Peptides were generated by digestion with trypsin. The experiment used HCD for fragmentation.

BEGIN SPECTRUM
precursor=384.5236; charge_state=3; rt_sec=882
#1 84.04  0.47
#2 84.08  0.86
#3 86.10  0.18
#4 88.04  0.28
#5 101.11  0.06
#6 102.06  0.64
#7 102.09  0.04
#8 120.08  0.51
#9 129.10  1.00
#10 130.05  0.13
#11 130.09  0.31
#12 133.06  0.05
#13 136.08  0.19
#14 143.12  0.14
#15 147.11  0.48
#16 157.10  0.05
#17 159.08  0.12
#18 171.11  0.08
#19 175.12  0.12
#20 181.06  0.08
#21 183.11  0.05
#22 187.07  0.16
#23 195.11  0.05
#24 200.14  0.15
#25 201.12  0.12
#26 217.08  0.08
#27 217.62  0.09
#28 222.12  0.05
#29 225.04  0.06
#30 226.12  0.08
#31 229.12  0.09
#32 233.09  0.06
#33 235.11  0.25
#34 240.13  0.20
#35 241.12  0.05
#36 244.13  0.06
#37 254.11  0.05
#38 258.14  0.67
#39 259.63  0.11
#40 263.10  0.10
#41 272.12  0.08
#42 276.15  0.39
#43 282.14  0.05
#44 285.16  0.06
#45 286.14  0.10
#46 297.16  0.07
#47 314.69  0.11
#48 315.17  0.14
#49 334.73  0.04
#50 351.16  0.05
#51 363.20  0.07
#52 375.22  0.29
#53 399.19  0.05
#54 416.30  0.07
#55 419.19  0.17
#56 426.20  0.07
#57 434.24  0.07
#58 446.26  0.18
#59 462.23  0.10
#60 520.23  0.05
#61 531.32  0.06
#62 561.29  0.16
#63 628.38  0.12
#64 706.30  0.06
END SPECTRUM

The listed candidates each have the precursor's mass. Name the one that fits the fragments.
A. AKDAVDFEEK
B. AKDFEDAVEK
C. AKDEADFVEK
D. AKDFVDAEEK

Choice B (AKDFEDAVEK). Ion types: b and y; matched: 4 for A, 9 for B, 5 for C and 5 for D.

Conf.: 99%
Fragment ions:
m/z 84.04: E-H2O immonium
m/z 84.08: K-NH3 immonium
m/z 88.04: D immonium
m/z 101.11: K immonium
m/z 102.06: E immonium
m/z 120.08: F immonium
m/z 129.10: y1-H2O+
m/z 130.09: y1-NH3+
m/z 147.11: y1+
m/z 183.11: b2-NH3+
m/z 200.14: b2+
m/z 258.14: y2-H2O+
m/z 276.15: y2+
m/z 286.14: internal-DAV
m/z 297.16: b3-H2O+
m/z 315.17: b3+
m/z 375.22: y3+
m/z 434.24: a4+
m/z 446.26: y4+
m/z 462.23: b4+
m/z 561.29: y5+
m/z 706.30: b6+